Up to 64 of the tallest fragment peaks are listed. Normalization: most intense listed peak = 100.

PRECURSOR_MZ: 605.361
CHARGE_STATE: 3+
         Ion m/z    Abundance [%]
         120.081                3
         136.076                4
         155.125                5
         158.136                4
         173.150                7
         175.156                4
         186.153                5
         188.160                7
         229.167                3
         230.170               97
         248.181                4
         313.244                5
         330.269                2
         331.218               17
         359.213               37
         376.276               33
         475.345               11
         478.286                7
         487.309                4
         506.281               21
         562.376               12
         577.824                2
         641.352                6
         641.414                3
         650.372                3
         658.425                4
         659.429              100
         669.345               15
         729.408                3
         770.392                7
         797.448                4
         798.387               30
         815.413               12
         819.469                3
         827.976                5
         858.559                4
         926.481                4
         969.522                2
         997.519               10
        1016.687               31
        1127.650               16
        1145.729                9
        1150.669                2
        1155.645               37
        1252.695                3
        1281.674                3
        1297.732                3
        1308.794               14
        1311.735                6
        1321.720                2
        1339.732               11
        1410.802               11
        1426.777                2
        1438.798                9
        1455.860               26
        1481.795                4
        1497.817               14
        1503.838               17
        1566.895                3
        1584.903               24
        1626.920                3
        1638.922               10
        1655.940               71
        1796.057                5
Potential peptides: {"[TMT6plex]-EFYEK[TMT6plex]PSVK[TMT6plex]": "99%"}
Modified residues: a TMT 6/10/11-plex tag on the N-terminus, a TMT 6/10/11-plex tag on K5 and a TMT 6/10/11-plex tag on K9
Formula: C77[13C]12H139N14[15N]3O22
Share of listed intensity explained: 69%
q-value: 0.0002
Protein match: Small ribosomal subunit protein bS21 (rpsU, P66520)
Position in protein: 36-44
Measured neutral mass: 1813.061 Da
Identified fragments: [(659.429, "y4"), (230.170, "intact tag"), (1155.645, "b5"), (359.213, "b1"), (376.276, "y1"), (1016.687, "y5"), (798.387, "b4"), (1455.860, "y8"), (506.281, "b2"), (331.218, "a1"), (1127.650, "a5"), (669.345, "b3"), (1308.794, "y7"), (562.376, "y3"), (1410.802, "a8"), (475.345, "y2"), (1339.732, "b7"), (1145.729, "y6"), (1438.798, "b8"), (770.392, "a4"), (478.286, "a2"), (641.352, "a3"), (1311.735, "a7"), (487.309, "int EK[TMT6plex]"), (136.076, "immonium Y"), (650.372, "int YEK[TMT6plex]"), (641.414, "y4-H2O"), (120.081, "immonium F"), (1252.695, "b6"), (1321.720, "b7-H2O")]

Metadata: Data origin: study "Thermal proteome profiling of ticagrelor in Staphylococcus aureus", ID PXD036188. This sample is of Staphylococcus aureus origin. Conditions of this sample: tmt mix: ticagrelor doses and temperatures (2D thermal proteome profiling). Proteins were cut into peptides with trypsin. The instrument in this experiment was Q Exactive.